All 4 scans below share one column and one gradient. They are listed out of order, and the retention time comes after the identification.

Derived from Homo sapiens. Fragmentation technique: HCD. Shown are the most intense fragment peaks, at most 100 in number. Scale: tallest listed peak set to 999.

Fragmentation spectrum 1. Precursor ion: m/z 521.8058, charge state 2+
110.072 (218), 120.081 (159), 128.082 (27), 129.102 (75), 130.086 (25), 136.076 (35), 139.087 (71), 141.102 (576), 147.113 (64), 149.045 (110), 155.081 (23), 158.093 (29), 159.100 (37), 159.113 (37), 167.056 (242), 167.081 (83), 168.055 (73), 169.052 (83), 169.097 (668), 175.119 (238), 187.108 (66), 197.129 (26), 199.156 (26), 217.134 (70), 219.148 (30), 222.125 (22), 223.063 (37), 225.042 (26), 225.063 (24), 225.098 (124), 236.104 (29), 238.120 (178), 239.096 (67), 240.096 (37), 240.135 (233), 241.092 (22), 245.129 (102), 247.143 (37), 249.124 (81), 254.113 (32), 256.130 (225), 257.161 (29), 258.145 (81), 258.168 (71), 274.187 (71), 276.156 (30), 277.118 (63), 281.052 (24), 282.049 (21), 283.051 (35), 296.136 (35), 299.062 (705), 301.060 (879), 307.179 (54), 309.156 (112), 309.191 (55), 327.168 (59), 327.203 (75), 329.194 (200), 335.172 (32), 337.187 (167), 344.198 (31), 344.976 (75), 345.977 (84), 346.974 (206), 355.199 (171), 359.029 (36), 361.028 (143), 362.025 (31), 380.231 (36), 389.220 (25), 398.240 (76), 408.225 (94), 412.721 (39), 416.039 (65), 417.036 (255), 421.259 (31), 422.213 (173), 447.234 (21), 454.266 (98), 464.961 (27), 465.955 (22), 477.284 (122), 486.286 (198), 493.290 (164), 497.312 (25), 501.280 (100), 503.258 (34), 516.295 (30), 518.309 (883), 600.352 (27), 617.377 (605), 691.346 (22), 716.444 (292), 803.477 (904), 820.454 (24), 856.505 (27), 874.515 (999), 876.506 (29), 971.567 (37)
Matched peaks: 120.08 F immonium | 141.10 a2 | 158.09 y1-NH3 | 159.11 SV-CO internal | 169.10 b2 | 175.12 y1 | 187.11 SV internal | 197.13 VP internal | 217.13 PF-CO internal | 219.15 FV-CO internal | 222.13 b3-H2O | 238.12 PAS-H2O internal | 240.14 b3 | 245.13 PF internal | 247.14 FV internal | 256.13 PAS internal | 257.16 y2-NH3 | 258.15 ASV internal | 274.19 y2 | 309.16 b4-H2O | 309.19 y5++ | 327.17 b4 | 344.20 VPF internal | 355.20 PASV internal | 408.23 b5-H2O | 421.26 y3 | 454.27 PASVV internal | 477.28 y9-H2O++ | 486.29 y9++ | 501.28 y4-NH3 | 518.31 y4 | 600.35 y5-NH3 | 617.38 y5 | 716.44 y6 | 803.48 y7 | 856.51 y8-H2O | 874.52 y8 | 971.57 y9
Likeliest peptide: APASVVPFVR
Probability correct: 99%
tR = 49.9 min

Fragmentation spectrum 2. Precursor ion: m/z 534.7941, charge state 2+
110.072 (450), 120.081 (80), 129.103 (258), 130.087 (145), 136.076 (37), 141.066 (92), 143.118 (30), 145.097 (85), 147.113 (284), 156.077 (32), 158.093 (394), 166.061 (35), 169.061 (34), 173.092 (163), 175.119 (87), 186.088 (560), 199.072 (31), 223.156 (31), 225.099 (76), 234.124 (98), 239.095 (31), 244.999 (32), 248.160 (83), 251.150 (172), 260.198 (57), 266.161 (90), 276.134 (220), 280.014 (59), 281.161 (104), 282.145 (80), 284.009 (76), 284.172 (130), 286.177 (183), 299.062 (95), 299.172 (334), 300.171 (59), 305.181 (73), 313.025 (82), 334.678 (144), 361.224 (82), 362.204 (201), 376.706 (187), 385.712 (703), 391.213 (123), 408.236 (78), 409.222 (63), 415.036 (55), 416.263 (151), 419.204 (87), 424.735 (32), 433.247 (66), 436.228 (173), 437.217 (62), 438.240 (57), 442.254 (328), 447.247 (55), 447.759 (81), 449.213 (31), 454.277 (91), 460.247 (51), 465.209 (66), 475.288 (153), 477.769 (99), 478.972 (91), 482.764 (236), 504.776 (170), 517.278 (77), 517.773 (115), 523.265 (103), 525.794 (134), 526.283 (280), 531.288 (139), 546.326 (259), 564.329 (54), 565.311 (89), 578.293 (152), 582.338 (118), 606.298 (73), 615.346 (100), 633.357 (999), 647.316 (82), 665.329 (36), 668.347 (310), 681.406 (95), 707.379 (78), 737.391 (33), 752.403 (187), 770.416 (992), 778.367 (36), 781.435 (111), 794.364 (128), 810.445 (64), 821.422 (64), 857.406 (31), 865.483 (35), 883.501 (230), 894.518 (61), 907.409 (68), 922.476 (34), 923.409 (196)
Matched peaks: 110.07 H immonium | 129.10 y1-H2O | 130.09 y1-NH3 | 147.11 y1 | 158.09 a2 | 169.06 b2-NH3 | 186.09 b2 | 223.16 LH-CO internal | 225.10 HS internal | 248.16 y2 | 251.15 LH internal | 281.16 b3-H2O | 282.15 b3-NH3 | 299.17 b3 | 305.18 y3 | 362.20 y4 | 376.71 y8-H2O++ | 385.71 y8++ | 408.24 a4 | 409.22 ALHS internal | 419.20 b4-NH3 | 433.25 y9-H2O++ | 436.23 b4 | 442.25 y9++ | 475.29 y5 | 477.77 y10++ | 523.27 b5 | 525.79 precursor-H2O++ | 526.28 precursor-NH3++ | 546.33 y6 | 615.35 y7-H2O | 633.36 y7 | 707.38 b7 | 752.40 y8-H2O | 770.42 y8 | 821.42 b9 | 865.48 y9-H2O | 883.50 y9 | 922.48 b10
Likeliest peptide: NALHSALGGTK
Probability correct: 99%
tR = 36.4 min

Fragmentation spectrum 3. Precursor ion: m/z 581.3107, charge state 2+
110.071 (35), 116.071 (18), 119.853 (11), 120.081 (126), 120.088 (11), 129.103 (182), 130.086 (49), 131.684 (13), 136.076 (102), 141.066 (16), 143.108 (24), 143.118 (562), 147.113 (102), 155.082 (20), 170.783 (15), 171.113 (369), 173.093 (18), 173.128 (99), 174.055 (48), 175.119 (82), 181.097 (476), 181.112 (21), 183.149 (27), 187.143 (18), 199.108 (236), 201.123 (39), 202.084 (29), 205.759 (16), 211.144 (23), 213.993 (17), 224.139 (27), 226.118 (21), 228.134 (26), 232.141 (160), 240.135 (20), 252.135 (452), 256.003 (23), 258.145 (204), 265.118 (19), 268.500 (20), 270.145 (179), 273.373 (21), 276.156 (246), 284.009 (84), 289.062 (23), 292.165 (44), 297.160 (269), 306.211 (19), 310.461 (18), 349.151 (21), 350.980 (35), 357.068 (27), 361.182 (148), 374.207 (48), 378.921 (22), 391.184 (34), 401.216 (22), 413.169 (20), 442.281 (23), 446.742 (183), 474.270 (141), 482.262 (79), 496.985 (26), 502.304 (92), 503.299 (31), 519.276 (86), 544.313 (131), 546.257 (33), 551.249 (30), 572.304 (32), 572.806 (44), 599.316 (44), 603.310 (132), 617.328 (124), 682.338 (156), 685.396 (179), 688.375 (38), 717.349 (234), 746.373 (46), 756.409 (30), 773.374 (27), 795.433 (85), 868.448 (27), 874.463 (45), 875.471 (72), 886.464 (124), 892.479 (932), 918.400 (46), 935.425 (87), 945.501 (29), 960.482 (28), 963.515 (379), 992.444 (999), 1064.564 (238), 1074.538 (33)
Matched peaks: 129.10 y1-H2O | 130.09 y1-NH3 | 136.08 Y immonium | 147.11 y1 | 155.08 TA-H2O internal | 171.11 a2 | 173.09 TA internal | 181.10 b2-H2O | 183.15 PL-CO internal | 199.11 b2 | 211.14 PL internal | 252.14 b3-H2O | 258.15 y2-H2O | 270.15 b3 | 276.16 y2 | 292.17 YK internal | 374.21 PLY internal | 391.18 y3 | 446.74 y7++ | 482.26 y8++ | 502.30 PLYK internal | 519.28 y4 | 572.30 precursor-H2O++ | 572.81 precursor-H2O++ M+1 | 617.33 PLYKD internal | 682.34 y5 | 746.37 PLYKDE internal | 795.43 y6 | 874.46 y7-H2O | 886.46 b8 | 892.48 y7 | 945.50 y8-H2O | 963.52 y8 | 1064.56 y9
Likeliest peptide: PTAPLYKDEK
Probability correct: 99%
tR = 40.9 min

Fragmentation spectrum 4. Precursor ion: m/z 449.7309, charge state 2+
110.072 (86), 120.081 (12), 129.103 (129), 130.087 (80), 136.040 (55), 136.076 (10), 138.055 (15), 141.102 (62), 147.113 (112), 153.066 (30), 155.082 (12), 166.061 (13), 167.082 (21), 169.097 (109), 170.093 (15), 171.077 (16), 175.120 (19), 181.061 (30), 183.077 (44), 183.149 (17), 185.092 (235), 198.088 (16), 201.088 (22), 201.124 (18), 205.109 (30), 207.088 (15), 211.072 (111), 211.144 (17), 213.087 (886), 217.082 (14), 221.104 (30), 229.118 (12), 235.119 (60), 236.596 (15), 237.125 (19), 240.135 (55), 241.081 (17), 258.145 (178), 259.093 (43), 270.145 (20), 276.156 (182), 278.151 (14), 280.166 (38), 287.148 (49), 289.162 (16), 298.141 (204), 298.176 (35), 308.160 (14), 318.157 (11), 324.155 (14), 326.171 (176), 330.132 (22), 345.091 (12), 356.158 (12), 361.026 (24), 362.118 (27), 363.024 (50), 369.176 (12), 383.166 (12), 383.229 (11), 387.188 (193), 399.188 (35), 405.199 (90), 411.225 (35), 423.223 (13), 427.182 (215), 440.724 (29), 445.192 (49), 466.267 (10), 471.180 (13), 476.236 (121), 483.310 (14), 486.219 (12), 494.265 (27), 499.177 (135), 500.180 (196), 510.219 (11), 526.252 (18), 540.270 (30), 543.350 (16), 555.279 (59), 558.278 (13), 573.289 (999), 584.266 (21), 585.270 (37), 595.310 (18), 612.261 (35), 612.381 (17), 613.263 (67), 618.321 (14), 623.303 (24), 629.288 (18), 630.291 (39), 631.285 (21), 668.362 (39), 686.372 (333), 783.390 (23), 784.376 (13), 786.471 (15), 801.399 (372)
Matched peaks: 129.10 y1-H2O | 130.09 y1-NH3 | 141.10 PA-CO internal | 147.11 y1 | 169.10 PA internal | 183.08 AE-H2O internal | 183.15 LP-CO internal | 185.09 a2 | 201.09 AE internal | 201.12 DL-CO internal | 211.14 LP internal | 213.09 b2 | 229.12 DL internal | 241.08 EE-H2O internal | 258.15 y2-H2O | 259.09 EE internal | 276.16 y2 | 287.15 y5++ | 298.14 PAE internal | 298.18 a3 | 308.16 b3-H2O | 326.17 b3 | 330.13 AEE internal | 387.19 y3-H2O | 405.20 y3 | 411.23 LPAE internal | 423.22 b4 | 427.18 PAEE internal | 440.72 precursor-H2O++ | 466.27 a5 | 476.24 y4 | 494.27 b5 | 555.28 y5-H2O | 573.29 y5 | 595.31 a6 | 623.30 b6 | 668.36 y6-H2O | 686.37 y6 | 783.39 y7-H2O | 784.38 y7-NH3 | 801.40 y7
Likeliest peptide: PDLPAEEK
Probability correct: 99%
tR = 37.5 min